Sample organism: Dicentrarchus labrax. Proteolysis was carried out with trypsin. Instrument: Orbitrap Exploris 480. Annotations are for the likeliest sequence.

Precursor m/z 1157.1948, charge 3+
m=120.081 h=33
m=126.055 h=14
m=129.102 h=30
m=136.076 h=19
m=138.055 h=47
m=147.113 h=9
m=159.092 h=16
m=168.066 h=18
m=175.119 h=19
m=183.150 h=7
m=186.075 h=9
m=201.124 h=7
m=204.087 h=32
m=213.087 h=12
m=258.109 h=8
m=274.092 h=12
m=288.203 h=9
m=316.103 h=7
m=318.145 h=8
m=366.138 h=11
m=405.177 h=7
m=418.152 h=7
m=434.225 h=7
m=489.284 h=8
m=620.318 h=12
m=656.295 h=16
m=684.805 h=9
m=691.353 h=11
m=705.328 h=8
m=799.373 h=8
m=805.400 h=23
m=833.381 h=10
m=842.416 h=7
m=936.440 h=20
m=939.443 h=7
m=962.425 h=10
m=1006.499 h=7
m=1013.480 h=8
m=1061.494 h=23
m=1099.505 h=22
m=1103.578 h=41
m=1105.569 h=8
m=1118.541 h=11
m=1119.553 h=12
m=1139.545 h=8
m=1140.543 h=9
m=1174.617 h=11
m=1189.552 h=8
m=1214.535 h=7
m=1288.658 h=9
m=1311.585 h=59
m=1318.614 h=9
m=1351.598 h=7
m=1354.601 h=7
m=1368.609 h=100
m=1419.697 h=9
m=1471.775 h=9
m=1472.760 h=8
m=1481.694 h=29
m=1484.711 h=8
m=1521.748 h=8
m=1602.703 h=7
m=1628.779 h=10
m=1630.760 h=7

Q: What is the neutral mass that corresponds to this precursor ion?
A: Computed: 3468.563 Da. Method: (m/z − 1.00728) × 3.

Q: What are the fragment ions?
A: y12 = 1368.609; y11 = 1311.585; immonium F = 120.081; y13 = 1481.694; y7 = 805.400; b9 = 1061.494; y9 = 1099.505; y8 = 936.440; immonium Y = 136.076; y1 = 175.119; y11(2+) = 656.295; y5 = 620.318; int. PD = 213.087; y6 = 691.353; b8 = 962.425; b7 = 833.381; y14 = 1628.779; y12(2+) = 684.805; y2 = 288.203; b12 = 1318.614; y4 = 489.284; int. QE = 258.109; b11 = 1189.552; b6 = 705.328; int. SL = 201.124; y12-NH3 = 1351.598; y10 = 1214.535

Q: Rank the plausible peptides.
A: DSTKC[Carbamidomethyl]LQEVGAETSFSTFLGPDYMNAMNSLR
Reliability: 99%

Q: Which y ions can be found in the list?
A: y1, y2, y4, y5, y6, y7, y8, y9, y10, y11, y12, y13 and y14.

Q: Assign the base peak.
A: The ion y12 accounts for m/z 1368.609: the last 12 residues (GPDYMNAMNSLR), charge 1+.

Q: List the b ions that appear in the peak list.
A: b6, b7, b8, b9, b11 and b12.

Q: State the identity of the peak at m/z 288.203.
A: The peak at m/z 288.203 is the ion y2, which here means the last 2 residues (LR), charge 1+.